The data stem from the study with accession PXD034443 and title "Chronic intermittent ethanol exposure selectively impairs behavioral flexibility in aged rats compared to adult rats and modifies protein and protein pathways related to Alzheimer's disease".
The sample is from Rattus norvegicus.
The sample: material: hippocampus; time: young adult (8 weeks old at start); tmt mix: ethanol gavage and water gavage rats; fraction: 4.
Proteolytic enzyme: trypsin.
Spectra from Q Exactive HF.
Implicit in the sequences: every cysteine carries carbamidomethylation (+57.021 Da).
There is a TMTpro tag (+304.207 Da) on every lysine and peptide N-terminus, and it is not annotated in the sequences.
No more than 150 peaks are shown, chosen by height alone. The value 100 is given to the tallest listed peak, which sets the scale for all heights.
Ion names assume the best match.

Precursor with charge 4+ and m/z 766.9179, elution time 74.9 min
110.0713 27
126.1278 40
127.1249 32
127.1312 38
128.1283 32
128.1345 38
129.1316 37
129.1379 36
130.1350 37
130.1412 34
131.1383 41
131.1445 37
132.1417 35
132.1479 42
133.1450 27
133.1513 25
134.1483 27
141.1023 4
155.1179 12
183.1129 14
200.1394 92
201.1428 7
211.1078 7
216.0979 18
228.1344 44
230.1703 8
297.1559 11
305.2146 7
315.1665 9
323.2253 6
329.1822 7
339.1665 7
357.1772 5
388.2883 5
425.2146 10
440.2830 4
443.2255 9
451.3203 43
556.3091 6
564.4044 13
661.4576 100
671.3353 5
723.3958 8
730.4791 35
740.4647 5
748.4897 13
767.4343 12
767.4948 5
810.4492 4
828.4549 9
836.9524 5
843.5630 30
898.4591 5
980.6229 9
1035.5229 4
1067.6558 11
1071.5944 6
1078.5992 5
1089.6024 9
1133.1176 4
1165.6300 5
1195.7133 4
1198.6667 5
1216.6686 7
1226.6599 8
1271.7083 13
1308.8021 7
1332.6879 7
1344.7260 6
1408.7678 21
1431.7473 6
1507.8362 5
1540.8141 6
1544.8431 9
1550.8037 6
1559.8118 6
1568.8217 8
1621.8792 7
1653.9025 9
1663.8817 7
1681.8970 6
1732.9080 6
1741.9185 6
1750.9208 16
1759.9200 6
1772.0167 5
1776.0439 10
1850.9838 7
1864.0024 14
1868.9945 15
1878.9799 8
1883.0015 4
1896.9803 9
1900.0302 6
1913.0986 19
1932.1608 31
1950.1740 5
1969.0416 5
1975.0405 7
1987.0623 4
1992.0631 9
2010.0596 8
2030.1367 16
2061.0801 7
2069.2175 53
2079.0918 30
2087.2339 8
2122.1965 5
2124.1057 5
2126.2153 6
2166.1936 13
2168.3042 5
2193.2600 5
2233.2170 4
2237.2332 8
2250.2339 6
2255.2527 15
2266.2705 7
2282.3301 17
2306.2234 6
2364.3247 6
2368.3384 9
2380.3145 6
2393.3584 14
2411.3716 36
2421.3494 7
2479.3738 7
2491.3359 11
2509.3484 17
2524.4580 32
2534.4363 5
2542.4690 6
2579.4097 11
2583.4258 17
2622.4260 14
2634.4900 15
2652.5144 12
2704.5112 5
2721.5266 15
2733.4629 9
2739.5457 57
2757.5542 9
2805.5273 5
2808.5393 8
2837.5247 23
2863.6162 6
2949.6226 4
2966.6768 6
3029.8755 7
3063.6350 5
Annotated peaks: y3 (661.4576) | y1 (451.3203) | tag reporter (132.1479) | tag reporter (131.1383) | tag reporter (126.1278) | tag reporter (128.1345) | tag reporter (127.1312) | tag reporter (129.1316) | tag reporter (131.1445) | tag reporter (130.1350) | tag reporter (129.1379) | tag reporter (132.1417) | y4-H3PO4 (730.4791) | tag reporter (130.1412) | tag reporter (128.1283) | tag reporter (127.1249) | y5-H3PO4 (843.5630) | Imm-H (110.0713) | tag reporter (134.1483) | tag reporter (133.1450) | tag reporter (133.1513) | y2 (564.4044) | y7-H3PO4 (1067.6558) | y4 (828.4549) | y6-H3PO4 (980.6229) | y9-H3PO4 (1308.8021) | tag ion (305.2146) | LSQ internal (329.1822) | IEN-H2O internal (339.1665) | b11 (1559.8118) | b18-H3PO4 (2306.2234) | b14 (1900.0302) | b15-H2O (1969.0416) | b16 (2124.1057) | y6 (1078.5992) | IEN internal (357.1772) | y7 (1165.6300) | y8-H3PO4 (1195.7133) | b15 (1987.0623) | b14-NH3 (1883.0015) | y4-H2O (810.4492)
Peptide candidates:
1. NLSQIENVHGYVLQSHIS[Phospho]PLK (strong)
Chemical formula: C122[13C]14H221N32[15N]4O41P
Precursor error: +0.7 ppm
Explained intensity: 42%
Backbone bonds with an ion: 8 of 20
Neutral mass: 3063.642 Da